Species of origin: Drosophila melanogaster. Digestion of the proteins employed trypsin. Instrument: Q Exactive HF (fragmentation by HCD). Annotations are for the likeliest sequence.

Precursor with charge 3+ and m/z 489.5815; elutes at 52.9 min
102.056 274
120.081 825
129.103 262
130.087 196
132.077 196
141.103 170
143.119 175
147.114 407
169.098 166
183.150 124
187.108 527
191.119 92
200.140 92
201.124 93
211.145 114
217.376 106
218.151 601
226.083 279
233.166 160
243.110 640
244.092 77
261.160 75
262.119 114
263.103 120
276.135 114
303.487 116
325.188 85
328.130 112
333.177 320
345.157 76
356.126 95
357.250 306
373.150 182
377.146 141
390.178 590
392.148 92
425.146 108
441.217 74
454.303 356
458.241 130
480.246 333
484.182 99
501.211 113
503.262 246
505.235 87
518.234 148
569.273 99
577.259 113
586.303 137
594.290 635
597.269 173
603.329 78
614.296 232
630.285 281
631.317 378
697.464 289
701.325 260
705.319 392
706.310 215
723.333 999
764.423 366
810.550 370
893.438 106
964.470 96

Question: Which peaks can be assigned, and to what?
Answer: y1+ +K at 147.11, y2+ +A at 218.15, y3+ +D at 333.18, y4+ +F at 480.25, y5+ +N at 594.29, y6+ +E at 723.33, y8+ +GI at 893.44, y9+ +A at 964.47, b2+ +NQ at 243.11, b3+ +F at 390.18, b4+ +I at 503.26, b6+ +AG at 631.32, y1-H2O+ at 129.10, y1-NH3+ at 130.09, y2-H2O+ at 200.14, y2-NH3+ at 201.12, y5-NH3+ at 577.26, y6-H2O+ at 705.32, y6-NH3+ at 706.31, b2-NH3+ at 226.08, b3-NH3+ at 373.15, b6-NH3+ at 614.30, a6+ at 603.33, int FI-CO at 233.17, int EN at 244.09, int FI at 261.16, int NF at 262.12, int FD at 263.10, int QF at 276.14, int NFD at 377.15, imm E at 102.06, imm F at 120.08

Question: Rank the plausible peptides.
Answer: NQFIAGIENFDAK
Est. probability: 99%

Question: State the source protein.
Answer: MIP21378p (D5AEL7), residues 92 to 104; it is shared, with other genes numbering 1.